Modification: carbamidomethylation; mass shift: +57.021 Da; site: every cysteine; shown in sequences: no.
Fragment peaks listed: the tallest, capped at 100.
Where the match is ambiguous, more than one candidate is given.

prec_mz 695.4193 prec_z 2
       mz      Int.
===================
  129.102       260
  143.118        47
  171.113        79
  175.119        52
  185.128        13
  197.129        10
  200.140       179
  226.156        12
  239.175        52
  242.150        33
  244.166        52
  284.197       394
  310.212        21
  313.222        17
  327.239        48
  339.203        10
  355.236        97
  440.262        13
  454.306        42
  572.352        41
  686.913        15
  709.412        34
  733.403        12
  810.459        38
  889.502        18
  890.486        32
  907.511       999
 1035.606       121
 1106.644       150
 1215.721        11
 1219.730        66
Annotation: y(8) = 907.511, b(3) = 284.197, int. AK = 200.140, y(10) = 1106.644, y(9) = 1035.606, b(4) = 355.236, b(2) = 171.113, y(11) = 1219.730, y(1) = 175.119, a(4) = 327.239, a(2) = 143.118, y(5) = 572.352, y(7) = 810.459, y(6) = 709.412, y(8)-NH3 = 890.486, y(8)-H2O = 889.502, int. LAK = 313.222, p-NH3^2+ = 686.913, int. LA = 185.128, int. KP = 226.156, b(12) = 1215.721
Matches:
1. GLLAKPTHGNIIR - 0.99
Modifications: none | Monoisotopic mass: 1388.8252 Da | Matched intensity: 83% | Cleavages seen: 8 of 12 | Protein match: Ornithine aminotransferase (BJF96_g1823, A0A2J8F4Y4) | Position in protein: 397-409 | Organism: Verticillium dahliae

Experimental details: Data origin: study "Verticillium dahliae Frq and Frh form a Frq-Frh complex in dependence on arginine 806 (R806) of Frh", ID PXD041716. Sample organism: Verticillium dahliae JR2. Digest: trypsin. Instrument of acquisition: Q Exactive HF. The peak lists were processed by MaxQuant, which moves fragments of known charge to their 1+ m/z.